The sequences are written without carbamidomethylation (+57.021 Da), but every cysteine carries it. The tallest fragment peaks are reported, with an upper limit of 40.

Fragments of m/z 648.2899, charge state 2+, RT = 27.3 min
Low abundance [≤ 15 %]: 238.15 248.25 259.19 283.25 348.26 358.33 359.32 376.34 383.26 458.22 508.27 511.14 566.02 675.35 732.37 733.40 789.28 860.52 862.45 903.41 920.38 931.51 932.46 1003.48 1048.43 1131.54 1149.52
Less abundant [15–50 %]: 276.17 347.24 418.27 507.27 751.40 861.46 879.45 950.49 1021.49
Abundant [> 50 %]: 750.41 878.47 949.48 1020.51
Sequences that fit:
1) M[Oxidation]QAAQENMQTK, 99%
Modified residues: oxidation on M1; Chemical formula: C50H86N16O20S2; Monoisotopic mass: 1294.5646 Da; Protein: Chromosome partition protein Smc (B9G79_17490, A0A1Z3NCN8); Protein positions: 362-372; Residues the ladder does not order: M1-Q2
Annotation: 248.25 is y2, 259.19 is b2-NH3, 276.17 is b2, 347.24 is b3, 358.33 is y3-H2O, 359.32 is y3-NH3, 376.34 is y3, 418.27 is b4, 507.27 is y4, 508.27 is y4+i, 566.02 is y10-H2O²⁺, 675.35 is b6, 732.37 is y6-H2O, 733.40 is y6-NH3, 750.41 is y6, 751.40 is y6+i, 789.28 is b7, 860.52 is y7-H2O, 861.46 is y7-NH3, 862.45 is y7-NH3+i, 878.47 is y7, 879.45 is y7+i, 903.41 is b8-NH3, 920.38 is b8, 931.51 is y8-H2O, 932.46 is y8-NH3, 949.48 is y8, 950.49 is y8+i, 1003.48 is y9-NH3, 1020.51 is y9, 1021.49 is y9+i, 1048.43 is b9, 1149.52 is b10

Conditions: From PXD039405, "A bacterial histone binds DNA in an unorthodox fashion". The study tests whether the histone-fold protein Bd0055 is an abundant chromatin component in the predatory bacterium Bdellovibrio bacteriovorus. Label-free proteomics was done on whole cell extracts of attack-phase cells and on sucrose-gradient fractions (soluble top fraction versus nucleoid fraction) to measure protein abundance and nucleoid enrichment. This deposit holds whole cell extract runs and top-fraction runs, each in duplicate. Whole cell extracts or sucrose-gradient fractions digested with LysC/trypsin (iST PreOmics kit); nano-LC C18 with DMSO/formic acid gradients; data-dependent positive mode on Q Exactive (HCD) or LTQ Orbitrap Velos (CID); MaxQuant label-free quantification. Sample details: organism: Bdellovibrio bacteriovorus; material: cells; extract: sucrose gradient top fraction (soluble cytosolic proteins); method: LTQ Orbitrap Velos, CID, 120 min stepped gradient. Enzyme: trypsin. Fragmentation method: CID. Fragment tolerance: 0.5 m/z.